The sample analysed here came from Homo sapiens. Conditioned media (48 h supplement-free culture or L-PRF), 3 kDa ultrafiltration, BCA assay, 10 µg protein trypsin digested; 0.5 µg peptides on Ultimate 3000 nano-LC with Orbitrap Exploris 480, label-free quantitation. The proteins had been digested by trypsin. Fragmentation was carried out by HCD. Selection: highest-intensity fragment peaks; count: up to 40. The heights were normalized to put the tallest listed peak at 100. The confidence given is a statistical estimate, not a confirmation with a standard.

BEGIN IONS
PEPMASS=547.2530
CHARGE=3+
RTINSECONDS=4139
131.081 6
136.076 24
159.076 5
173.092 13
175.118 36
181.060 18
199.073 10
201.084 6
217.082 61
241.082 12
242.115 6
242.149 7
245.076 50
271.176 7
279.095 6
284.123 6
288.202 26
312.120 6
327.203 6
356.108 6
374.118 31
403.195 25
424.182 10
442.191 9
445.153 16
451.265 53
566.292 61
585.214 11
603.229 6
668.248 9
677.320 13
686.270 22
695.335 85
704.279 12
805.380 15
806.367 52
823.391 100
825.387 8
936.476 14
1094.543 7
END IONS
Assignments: y1+ at 175.12 | y2+ at 288.20 | y3+ at 451.27 | y4+ at 566.29 | y5+ at 695.34 | y6+ at 823.39 | y7+ at 936.48 | y9+ at 1094.54 | b2+ at 245.08 | b3+ at 374.12 | b4+ at 445.15 | b6+ at 603.23 | y2-NH3+ at 271.18 | y5-H2O+ at 677.32 | y6-H2O+ at 805.38 | y6-NH3+ at 806.37 | y6-H2O++ at 403.20 | b3-H2O+ at 356.11 | b6-H2O+ at 585.21 | a2+ at 217.08 | int TG-CO at 131.08 | int TG at 159.08 | int AT at 173.09 | int IQ at 242.15 | int DY at 279.10 | imm. Y at 136.08
Call: DEEATGTIQEDYLR
Match confidence: 99%
Chemical formula: C68H106N18O29 | Calculated mass: 1638.7373 Da | Error: -0.1 ppm | Explained intensity: 84% | Bonds covered: 12 of 13 | Observed mass: 1638.737 Da | Specificity: one end was not made by the enzyme | Order not fixed by the main ion series: D1-E2